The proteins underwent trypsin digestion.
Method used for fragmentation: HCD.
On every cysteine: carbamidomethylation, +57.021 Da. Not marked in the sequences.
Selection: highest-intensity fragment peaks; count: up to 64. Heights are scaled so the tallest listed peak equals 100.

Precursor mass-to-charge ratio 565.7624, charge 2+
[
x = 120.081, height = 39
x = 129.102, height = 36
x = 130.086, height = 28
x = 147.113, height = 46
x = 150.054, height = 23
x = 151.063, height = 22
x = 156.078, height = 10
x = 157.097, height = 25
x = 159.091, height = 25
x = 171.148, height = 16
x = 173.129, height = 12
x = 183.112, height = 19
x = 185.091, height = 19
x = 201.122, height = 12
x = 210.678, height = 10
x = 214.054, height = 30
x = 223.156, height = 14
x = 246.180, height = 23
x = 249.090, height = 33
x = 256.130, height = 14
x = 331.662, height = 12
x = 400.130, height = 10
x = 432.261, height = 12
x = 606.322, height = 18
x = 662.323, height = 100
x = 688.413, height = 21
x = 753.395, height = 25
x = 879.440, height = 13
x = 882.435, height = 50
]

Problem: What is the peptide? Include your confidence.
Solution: TM[Oxidation]EFSSWVK (99%)

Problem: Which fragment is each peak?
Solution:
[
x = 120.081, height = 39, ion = imm F
x = 129.102, height = 36, ion = y1-H2O
x = 130.086, height = 28, ion = y1-NH3
x = 147.113, height = 46, ion = y1
x = 150.054, height = 23, ion = none
x = 151.063, height = 22, ion = none
x = 156.078, height = 10, ion = none
x = 157.097, height = 25, ion = none
x = 159.091, height = 25, ion = imm W
x = 171.148, height = 16, ion = none
x = 173.129, height = 12, ion = none
x = 183.112, height = 19, ion = none
x = 185.091, height = 19, ion = b2-CH4SO
x = 201.122, height = 12, ion = none
x = 210.678, height = 10, ion = none
x = 214.054, height = 30, ion = none
x = 223.156, height = 14, ion = none
x = 246.180, height = 23, ion = y2
x = 249.090, height = 33, ion = b2
x = 256.130, height = 14, ion = none
x = 331.662, height = 12, ion = none
x = 400.130, height = 10, ion = none
x = 432.261, height = 12, ion = y3
x = 606.322, height = 18, ion = y5
x = 662.323, height = 100, ion = none
x = 688.413, height = 21, ion = none
x = 753.395, height = 25, ion = y6
x = 879.440, height = 13, ion = none
x = 882.435, height = 50, ion = y7
]

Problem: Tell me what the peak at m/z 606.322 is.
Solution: The peak at m/z 606.322 is y5: the last 5 residues (SSWVK), charge 1+.

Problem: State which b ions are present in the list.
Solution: b2.

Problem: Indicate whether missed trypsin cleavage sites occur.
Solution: Zero missed sites.